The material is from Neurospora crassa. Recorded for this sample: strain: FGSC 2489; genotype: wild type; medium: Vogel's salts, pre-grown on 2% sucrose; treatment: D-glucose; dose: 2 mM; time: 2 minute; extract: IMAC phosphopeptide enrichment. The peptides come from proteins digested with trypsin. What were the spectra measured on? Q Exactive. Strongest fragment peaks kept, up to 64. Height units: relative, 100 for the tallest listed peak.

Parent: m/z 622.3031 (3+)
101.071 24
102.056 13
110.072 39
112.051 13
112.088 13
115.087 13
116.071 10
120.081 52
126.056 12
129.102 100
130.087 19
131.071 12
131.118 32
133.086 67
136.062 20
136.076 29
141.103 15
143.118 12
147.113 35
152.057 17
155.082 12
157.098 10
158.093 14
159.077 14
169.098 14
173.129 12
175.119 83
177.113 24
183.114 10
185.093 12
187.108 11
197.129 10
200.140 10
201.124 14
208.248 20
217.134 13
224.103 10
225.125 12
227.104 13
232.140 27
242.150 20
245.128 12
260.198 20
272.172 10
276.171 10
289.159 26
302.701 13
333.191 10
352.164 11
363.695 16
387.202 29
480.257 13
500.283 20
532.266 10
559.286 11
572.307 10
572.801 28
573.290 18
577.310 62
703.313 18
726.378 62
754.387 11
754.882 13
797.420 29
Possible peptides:
#1 LQQQS[+79.9663]AGFKAPEIPDR - probable, 90%
Formula: C78H126N23O28P
Calculated mass: 1863.8880 Da
Precursor error: -0.3 ppm
Matched intensity: 30%
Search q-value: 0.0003
From protein: Uncharacterized protein (NCU00420, U9WH02)
Species: Neurospora crassa
Measured neutral mass: 1863.887 Da
Peak identities: {"imm Q": 101.071, "imm E": 102.056, "imm R-NH3": 112.088, "imm F": 120.081, "y1-NH3": 158.093, "y1": 175.119, "b2-NH3": 225.125, "b2": 242.150, "internal-GFK": 333.191, "y6++": 363.695, "y3": 387.202, "b4-H2O": 480.257, "y4": 500.283, "y6": 726.378, "y7": 797.420}